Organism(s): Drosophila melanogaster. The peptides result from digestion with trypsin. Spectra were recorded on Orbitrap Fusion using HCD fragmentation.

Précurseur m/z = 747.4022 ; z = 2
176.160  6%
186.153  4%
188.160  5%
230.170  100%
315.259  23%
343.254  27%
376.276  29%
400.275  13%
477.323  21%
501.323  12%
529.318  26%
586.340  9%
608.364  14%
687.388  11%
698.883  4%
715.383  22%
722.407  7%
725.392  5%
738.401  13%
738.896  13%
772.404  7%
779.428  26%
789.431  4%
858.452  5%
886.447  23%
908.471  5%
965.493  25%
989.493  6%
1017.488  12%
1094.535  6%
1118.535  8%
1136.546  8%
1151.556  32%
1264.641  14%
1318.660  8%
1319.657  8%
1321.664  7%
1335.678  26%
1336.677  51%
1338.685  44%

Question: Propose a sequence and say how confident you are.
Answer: {"(tmt)-LGEGEGNMTK(tmt)": "99%"}

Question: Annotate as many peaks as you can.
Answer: 376.276 y1, 477.323 y2, 608.364 y3, 722.407 y4, 779.428 y5, 908.471 y6, 965.493 y7, 1094.535 y8, 1151.556 y9, 343.254 b1, 400.275 b2, 529.318 b3, 586.340 b4, 715.383 b5, 772.404 b6, 886.447 b7, 1017.488 b8, 1118.535 b9, 315.259 a1, 501.323 a3, 687.388 a5, 858.452 a7, 989.493 a8, 738.401 p-H2O²⁺, 738.896 p-NH3²⁺, 230.170 whole tag

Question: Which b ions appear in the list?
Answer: b1, b2, b3, b4, b5, b6, b7, b8 and b9.

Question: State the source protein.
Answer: Sorting nexin 6, isoform B (Snx6, M9NDI3), residues 152 to 161.

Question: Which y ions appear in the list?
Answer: y1, y2, y3, y4, y5, y6, y7, y8 and y9.